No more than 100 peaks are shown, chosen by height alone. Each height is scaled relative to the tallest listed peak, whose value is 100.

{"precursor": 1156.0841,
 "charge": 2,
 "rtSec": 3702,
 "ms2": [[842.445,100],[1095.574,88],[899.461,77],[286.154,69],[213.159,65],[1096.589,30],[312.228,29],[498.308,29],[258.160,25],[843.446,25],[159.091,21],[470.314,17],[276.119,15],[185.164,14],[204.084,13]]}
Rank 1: VLVWVTDGGSSDPVGPPMQELK, 90%
Molecular formula: C103H163N25O33S
Mass error: -1.3 ppm
Cleavages seen: 6 of 21
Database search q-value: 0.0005
Organism: Homo sapiens
Observed mass: 2310.154 Da
Order taken from the database: V1-L2, V5-D12, P13-V14, P16-K22
Matched peaks: 842.445 -> y7 | 899.461 -> y8 | 1095.574 -> y10 | 213.159 -> b2 | 312.228 -> b3 | 498.308 -> b4 | 185.164 -> a2 | 470.314 -> a4 | 258.160 -> internal VW-CO | 286.154 -> internal VW | 159.091 -> immonium W | 843.446 -> y7 iso1

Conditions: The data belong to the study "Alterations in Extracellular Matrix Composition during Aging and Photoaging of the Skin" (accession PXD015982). The origin of the sample is Homo sapiens. Conditions of this sample: material: skin, hip. Protease used: trypsin. Spectra were acquired on LTQ Orbitrap Velos.